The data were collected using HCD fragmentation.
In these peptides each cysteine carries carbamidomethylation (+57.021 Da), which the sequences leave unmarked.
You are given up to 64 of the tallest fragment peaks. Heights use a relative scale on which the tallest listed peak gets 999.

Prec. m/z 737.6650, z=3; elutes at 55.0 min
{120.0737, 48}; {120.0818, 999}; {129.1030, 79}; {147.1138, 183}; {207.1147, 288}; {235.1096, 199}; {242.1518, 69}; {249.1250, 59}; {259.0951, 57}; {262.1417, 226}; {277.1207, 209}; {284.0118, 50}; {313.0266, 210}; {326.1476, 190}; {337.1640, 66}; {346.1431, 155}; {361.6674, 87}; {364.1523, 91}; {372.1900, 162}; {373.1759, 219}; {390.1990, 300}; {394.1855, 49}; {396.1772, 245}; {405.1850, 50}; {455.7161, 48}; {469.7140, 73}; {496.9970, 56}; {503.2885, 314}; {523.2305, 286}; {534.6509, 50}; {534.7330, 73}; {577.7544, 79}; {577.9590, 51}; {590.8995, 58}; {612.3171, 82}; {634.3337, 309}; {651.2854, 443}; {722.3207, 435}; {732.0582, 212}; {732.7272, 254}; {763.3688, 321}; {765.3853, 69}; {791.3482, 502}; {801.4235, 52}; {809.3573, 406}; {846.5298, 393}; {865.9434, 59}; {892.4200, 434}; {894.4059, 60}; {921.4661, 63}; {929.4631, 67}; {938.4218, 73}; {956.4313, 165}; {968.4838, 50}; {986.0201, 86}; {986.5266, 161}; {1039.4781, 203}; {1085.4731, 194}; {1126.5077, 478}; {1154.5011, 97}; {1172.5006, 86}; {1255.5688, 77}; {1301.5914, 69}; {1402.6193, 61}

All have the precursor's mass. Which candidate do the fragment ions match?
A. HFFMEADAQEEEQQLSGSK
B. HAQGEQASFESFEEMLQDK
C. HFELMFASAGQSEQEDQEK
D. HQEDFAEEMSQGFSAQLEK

Choice B, HAQGEQASFESFEEMLQDK. Matched b and y fragment ions: 1 for A, 23 for B, 1 for C and 1 for D.

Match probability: 0.99
Peak labels: immonium F (120.0818) | y1-H2O+ (129.1030) | y1+ (147.1138) | int SF-CO (207.1147) | int SF (235.1096) | int LQ (242.1518) | int FE-CO (249.1250) | int EE (259.0951) | y2+ (262.1417) | int FE (277.1207) | b6++ (326.1476) | b3+ (337.1640) | int SFE-H2O (346.1431) | b7++ (361.6674) | int SFE (364.1523) | y3-H2O+ (372.1900) | y3-NH3+ (373.1759) | y3+ (390.1990) | b4+ (394.1855) | b8-H2O++ (396.1772) | b8++ (405.1850) | b9-H2O++ (469.7140) | y4+ (503.2885) | b5+ (523.2305) | b10-NH3++ (534.7330) | b11-H2O++ (577.7544) | y5+ (634.3337) | b6+ (651.2854) | b7+ (722.3207) | y6+ (763.3688) | b8-H2O+ (791.3482) | b8+ (809.3573) | y7+ (892.4200) | b9-H2O+ (938.4218) | b9+ (956.4313) | y8+ (1039.4781) | b10+ (1085.4731) | y9+ (1126.5077) | b11-H2O+ (1154.5011) | b11+ (1172.5006) | y10+ (1255.5688) | y11+ (1402.6193)